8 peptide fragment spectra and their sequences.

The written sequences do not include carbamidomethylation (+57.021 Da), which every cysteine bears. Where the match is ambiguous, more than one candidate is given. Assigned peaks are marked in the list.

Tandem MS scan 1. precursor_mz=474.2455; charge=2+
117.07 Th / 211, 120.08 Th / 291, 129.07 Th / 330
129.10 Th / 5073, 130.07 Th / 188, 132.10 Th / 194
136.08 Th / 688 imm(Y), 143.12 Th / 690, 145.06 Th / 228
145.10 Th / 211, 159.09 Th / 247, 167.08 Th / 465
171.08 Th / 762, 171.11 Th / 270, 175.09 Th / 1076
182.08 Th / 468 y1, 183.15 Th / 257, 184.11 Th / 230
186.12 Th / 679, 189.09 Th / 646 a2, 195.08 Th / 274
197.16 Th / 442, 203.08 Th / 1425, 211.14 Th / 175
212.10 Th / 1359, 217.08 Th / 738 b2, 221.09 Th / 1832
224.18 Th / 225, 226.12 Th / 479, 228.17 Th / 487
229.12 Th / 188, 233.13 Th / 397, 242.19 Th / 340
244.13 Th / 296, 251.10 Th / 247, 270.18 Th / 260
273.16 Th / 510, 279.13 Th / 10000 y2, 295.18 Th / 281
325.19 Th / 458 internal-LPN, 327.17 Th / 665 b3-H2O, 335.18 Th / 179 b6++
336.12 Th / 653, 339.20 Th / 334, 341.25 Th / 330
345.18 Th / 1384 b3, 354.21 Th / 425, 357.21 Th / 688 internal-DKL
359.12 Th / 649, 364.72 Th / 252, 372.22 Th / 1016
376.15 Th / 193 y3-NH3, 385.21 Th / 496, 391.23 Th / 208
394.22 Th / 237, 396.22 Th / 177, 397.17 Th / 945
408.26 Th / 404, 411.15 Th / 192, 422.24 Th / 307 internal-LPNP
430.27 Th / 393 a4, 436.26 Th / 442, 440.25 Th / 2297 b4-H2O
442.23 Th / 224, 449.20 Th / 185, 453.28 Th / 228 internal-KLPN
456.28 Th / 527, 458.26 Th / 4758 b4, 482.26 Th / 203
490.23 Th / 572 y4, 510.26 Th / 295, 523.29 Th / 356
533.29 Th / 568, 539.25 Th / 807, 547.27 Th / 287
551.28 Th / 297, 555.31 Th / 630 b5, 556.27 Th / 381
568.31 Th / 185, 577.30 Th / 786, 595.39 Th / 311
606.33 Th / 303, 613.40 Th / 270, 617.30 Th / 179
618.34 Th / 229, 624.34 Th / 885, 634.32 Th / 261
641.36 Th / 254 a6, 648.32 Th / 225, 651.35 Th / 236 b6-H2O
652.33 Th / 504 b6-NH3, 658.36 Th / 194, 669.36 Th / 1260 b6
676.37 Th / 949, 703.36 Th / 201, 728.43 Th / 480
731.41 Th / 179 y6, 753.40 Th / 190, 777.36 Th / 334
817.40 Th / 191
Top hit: TDKLPNPY
Reliability: 0.99
Other contenders: none
PTMs: none

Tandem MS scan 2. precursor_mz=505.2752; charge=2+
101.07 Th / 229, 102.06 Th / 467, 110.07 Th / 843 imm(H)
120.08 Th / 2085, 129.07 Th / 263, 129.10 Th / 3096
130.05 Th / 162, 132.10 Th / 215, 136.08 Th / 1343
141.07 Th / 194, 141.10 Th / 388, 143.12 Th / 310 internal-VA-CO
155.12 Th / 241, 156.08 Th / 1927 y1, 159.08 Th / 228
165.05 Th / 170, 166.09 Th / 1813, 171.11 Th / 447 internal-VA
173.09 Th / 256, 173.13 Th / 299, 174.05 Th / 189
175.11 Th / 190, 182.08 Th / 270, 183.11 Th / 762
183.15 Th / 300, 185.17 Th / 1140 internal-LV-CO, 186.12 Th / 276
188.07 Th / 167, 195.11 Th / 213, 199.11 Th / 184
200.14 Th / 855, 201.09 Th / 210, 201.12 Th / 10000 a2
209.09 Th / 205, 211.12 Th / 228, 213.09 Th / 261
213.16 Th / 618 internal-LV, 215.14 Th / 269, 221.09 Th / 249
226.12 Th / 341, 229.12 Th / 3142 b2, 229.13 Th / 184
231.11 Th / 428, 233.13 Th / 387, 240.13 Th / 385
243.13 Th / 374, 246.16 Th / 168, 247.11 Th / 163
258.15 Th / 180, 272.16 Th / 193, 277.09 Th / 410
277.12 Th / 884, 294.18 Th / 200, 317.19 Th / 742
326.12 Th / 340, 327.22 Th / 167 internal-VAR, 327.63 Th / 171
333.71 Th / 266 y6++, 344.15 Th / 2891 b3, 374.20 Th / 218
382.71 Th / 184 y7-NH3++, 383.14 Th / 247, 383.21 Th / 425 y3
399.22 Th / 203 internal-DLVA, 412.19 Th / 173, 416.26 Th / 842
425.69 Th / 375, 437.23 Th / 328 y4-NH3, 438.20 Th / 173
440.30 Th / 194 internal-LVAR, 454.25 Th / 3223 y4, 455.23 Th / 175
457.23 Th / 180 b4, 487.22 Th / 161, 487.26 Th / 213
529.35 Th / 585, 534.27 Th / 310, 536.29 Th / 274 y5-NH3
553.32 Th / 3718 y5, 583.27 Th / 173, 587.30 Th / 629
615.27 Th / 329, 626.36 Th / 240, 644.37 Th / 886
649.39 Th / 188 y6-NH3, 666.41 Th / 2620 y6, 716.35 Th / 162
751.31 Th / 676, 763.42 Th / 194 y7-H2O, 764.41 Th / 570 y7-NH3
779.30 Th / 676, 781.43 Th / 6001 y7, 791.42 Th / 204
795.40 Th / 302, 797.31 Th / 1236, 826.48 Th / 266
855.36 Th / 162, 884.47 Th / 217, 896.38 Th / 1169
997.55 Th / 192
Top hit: DIDLVARAH
Reliability: 0.99
Other contenders: none
PTMs: none

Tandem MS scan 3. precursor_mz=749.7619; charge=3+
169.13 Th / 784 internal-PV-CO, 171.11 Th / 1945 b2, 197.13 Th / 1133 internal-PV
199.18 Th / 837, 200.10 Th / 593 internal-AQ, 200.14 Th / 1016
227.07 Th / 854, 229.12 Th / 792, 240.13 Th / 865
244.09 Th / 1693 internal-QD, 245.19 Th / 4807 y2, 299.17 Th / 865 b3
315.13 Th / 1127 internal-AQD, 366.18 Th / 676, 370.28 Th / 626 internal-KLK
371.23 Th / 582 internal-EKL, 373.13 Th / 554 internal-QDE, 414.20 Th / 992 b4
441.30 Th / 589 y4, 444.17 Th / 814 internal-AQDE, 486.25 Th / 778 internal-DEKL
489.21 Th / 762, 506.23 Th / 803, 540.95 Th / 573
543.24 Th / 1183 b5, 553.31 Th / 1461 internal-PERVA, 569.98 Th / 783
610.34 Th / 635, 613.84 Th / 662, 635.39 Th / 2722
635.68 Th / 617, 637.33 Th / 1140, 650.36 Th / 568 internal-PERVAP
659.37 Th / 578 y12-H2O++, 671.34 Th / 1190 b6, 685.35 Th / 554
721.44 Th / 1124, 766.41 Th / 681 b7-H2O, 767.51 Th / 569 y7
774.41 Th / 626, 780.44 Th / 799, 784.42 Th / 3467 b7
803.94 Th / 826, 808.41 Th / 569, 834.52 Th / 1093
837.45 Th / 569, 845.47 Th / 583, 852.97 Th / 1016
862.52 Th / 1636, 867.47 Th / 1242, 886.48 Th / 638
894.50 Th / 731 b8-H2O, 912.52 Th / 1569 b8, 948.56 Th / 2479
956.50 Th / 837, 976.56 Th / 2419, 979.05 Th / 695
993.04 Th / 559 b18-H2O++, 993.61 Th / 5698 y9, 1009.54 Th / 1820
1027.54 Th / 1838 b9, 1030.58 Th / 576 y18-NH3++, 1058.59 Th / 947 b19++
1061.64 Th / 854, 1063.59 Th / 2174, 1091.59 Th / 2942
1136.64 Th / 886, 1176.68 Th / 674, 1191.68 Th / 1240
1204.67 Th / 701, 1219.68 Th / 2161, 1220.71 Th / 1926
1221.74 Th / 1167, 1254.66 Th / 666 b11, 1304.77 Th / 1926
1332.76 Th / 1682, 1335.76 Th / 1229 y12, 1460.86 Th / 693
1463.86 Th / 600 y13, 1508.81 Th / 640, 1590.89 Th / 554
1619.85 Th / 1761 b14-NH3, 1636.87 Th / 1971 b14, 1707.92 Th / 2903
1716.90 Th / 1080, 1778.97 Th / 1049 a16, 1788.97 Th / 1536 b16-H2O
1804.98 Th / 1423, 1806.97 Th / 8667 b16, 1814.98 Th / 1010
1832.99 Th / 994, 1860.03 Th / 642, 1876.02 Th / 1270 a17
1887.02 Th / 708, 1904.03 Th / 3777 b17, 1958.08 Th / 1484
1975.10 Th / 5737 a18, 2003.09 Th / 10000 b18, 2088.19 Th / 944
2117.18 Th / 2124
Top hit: VAQDEKLKN(+0.98)NLPERVAPVIL
Reliability: 0.95
Other contenders: VAQDEKLKNN(+0.98)LPERVAPVIL, 0.05
The site of the modification is ambiguous.
PTMs: deamidation on N9

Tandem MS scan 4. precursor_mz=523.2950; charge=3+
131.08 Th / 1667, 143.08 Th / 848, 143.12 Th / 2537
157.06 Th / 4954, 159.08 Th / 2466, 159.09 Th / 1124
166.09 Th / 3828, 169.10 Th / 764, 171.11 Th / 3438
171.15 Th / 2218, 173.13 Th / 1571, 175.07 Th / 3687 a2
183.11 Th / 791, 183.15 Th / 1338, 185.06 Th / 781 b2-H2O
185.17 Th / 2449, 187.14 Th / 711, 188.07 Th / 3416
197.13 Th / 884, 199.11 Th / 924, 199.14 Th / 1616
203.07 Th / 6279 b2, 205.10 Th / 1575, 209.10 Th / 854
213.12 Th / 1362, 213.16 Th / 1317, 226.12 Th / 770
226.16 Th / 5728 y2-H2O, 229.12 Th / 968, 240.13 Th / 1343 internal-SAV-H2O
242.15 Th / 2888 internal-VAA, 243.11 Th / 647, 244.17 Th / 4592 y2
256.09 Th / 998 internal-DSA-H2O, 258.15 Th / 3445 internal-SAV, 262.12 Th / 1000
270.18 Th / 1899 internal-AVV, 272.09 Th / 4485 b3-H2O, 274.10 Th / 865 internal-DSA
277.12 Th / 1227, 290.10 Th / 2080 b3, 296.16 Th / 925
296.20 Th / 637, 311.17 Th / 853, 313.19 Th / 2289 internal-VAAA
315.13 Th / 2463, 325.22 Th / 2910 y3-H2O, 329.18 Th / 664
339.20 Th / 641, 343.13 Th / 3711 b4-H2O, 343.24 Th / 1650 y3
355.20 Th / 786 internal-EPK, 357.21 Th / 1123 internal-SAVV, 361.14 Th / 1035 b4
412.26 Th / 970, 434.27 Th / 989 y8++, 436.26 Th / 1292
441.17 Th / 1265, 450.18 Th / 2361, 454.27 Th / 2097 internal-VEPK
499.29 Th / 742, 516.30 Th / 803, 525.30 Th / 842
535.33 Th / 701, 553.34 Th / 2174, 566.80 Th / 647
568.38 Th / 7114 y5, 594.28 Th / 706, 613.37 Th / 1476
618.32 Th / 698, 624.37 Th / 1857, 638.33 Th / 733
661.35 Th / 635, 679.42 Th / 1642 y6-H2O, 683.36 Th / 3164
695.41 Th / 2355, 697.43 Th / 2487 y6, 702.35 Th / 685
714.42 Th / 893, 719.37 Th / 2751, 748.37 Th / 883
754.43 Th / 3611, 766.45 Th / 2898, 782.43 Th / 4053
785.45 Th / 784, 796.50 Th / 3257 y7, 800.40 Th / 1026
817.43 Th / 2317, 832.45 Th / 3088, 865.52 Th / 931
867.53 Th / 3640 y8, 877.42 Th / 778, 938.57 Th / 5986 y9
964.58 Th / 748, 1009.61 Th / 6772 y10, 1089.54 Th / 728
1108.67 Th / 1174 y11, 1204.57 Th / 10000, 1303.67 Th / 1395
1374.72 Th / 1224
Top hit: SDSAVVAAAVEPKVPK
Reliability: 0.99
Other contenders: none
PTMs: none

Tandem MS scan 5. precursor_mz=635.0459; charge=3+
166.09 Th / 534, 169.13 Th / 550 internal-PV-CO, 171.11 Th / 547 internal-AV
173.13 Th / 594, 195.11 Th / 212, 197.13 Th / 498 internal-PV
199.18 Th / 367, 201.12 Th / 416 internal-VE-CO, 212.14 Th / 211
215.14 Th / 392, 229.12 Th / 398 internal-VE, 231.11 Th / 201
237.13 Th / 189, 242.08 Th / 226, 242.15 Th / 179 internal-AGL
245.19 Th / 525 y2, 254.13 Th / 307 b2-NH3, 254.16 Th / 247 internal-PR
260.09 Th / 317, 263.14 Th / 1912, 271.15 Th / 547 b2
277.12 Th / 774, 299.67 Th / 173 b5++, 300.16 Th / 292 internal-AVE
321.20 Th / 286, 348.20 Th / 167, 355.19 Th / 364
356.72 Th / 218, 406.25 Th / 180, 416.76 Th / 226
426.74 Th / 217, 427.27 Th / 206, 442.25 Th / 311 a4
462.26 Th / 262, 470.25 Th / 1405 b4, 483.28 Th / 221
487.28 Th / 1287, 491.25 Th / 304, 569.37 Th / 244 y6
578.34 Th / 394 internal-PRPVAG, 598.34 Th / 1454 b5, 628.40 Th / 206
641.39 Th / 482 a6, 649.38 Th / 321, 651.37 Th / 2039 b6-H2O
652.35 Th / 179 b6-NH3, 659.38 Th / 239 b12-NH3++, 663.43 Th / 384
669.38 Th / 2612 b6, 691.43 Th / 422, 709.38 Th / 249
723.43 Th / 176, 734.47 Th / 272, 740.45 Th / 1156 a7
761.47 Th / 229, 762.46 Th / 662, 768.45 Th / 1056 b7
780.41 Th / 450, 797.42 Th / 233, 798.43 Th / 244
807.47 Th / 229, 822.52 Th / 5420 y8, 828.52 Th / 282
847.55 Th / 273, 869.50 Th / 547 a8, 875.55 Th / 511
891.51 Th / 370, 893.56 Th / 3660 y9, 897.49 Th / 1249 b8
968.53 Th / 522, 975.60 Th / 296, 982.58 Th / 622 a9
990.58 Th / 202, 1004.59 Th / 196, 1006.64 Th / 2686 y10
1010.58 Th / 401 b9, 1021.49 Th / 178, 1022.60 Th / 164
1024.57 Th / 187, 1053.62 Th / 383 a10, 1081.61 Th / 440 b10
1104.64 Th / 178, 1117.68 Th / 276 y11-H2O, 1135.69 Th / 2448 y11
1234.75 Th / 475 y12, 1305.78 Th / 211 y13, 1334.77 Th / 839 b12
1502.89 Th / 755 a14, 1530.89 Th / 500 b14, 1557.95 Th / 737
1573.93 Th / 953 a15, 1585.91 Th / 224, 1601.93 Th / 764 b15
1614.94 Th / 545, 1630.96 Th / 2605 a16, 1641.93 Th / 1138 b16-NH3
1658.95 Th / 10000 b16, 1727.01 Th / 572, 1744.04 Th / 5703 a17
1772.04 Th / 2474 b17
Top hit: NRQAKAVEIAPRPVAGLL
Reliability: 0.99
Other contenders: none
PTMs: none

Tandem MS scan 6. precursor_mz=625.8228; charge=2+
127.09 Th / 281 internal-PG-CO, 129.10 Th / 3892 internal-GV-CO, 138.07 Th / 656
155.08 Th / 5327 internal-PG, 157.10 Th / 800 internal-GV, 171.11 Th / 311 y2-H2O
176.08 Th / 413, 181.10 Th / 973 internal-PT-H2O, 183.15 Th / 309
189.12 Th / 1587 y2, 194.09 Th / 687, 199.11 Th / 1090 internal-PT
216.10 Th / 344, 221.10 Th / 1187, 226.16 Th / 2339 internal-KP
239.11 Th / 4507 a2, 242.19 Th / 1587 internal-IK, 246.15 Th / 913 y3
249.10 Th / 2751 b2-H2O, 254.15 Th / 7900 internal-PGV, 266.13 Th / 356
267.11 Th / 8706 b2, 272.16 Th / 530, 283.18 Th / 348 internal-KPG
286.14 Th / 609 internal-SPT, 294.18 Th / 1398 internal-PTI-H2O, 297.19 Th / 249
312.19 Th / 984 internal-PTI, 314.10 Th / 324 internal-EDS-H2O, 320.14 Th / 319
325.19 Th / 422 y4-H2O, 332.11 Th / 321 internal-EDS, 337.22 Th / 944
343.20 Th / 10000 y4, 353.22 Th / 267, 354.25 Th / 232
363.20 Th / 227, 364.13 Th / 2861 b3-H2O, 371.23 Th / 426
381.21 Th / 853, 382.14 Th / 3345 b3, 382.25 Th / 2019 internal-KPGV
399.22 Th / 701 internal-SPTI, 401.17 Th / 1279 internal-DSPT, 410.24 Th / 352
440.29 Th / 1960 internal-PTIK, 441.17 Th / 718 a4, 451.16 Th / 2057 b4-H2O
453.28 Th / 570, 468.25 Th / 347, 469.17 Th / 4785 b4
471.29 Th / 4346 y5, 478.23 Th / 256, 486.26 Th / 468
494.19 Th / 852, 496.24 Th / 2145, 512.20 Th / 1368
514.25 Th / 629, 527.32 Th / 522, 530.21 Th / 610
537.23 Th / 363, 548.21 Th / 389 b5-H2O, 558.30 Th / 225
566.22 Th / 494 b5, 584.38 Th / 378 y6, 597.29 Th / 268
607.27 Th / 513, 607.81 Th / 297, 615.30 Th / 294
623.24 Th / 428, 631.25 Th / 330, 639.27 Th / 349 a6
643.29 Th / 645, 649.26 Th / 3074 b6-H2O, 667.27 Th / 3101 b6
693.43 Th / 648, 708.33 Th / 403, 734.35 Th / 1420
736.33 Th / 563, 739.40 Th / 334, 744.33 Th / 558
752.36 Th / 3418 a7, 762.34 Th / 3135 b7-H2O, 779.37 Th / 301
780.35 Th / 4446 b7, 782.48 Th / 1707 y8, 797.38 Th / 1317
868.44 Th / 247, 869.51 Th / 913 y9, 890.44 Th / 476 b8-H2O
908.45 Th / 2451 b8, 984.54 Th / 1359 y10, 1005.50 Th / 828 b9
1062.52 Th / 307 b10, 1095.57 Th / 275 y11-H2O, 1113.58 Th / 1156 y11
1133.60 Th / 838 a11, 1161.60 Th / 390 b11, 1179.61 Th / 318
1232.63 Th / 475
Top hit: HEDSPTIKPGVA
Reliability: 0.99
Other contenders: none
PTMs: none

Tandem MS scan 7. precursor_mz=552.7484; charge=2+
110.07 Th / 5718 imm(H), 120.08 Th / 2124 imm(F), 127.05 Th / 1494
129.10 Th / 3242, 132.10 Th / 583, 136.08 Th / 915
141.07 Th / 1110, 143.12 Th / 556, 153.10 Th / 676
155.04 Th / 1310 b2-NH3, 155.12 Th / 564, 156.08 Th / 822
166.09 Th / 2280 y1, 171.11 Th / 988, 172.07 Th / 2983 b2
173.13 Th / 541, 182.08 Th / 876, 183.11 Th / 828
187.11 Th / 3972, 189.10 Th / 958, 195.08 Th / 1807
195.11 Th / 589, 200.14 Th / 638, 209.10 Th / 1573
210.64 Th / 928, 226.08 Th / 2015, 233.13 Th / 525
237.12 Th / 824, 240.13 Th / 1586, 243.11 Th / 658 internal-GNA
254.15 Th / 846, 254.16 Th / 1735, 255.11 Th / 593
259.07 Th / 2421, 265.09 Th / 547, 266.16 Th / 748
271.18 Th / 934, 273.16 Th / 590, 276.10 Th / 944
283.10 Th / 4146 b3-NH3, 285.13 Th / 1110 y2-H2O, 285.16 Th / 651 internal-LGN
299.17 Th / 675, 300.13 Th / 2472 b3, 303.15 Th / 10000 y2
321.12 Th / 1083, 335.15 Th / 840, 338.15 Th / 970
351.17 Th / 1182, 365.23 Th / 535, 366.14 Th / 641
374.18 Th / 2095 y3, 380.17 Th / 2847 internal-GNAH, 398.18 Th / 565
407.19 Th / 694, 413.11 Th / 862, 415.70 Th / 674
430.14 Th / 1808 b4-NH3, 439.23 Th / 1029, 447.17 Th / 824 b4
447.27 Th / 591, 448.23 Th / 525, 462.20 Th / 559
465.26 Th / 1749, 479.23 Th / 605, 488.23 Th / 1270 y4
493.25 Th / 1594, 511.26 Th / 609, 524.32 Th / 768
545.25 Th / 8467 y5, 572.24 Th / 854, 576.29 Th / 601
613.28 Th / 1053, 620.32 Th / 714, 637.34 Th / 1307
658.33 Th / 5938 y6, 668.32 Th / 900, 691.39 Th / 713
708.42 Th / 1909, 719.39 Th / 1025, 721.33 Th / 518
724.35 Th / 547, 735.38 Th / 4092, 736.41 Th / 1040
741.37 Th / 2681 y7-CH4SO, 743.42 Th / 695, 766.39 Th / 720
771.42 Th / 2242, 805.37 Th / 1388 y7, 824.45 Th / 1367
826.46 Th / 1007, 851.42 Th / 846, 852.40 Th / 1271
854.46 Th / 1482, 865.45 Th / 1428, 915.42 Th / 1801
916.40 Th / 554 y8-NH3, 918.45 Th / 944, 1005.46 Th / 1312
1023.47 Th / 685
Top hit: GNQM(+15.99)LGNAHF
Reliability: 0.99
Other contenders: none
PTMs: oxidation on M4

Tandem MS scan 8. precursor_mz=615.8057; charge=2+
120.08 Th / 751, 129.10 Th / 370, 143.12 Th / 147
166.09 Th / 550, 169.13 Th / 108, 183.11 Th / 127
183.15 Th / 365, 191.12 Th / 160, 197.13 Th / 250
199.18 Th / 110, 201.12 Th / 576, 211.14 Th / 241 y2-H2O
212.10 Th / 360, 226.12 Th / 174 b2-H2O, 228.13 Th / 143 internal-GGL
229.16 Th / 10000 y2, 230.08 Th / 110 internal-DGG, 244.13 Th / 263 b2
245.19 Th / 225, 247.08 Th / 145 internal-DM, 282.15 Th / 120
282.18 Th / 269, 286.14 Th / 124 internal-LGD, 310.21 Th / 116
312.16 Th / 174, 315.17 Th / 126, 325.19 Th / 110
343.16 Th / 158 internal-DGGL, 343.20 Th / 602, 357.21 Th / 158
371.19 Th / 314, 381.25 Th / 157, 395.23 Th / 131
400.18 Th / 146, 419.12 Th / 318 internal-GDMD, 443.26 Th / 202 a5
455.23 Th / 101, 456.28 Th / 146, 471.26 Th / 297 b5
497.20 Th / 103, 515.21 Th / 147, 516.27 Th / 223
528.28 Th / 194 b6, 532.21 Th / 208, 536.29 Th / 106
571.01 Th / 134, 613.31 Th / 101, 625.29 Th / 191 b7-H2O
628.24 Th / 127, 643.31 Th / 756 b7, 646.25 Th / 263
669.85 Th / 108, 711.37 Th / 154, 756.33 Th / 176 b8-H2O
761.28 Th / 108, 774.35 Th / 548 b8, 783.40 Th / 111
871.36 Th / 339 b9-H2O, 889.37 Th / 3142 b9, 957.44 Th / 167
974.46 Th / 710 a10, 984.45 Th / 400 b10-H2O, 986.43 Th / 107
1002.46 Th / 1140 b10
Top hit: KDGGLGDMDIPL
Reliability: 0.99
Other contenders: none
PTMs: none

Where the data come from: Sample organism: Caenorhabditis elegans. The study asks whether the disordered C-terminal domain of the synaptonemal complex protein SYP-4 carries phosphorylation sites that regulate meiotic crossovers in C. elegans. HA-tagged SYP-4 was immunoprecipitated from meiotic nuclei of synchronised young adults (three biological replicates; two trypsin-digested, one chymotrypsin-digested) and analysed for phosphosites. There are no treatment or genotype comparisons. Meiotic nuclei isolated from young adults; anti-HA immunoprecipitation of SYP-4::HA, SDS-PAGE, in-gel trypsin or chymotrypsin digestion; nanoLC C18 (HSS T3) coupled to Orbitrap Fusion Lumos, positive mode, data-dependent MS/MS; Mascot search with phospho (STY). Proteolytic enzyme: chymotrypsin.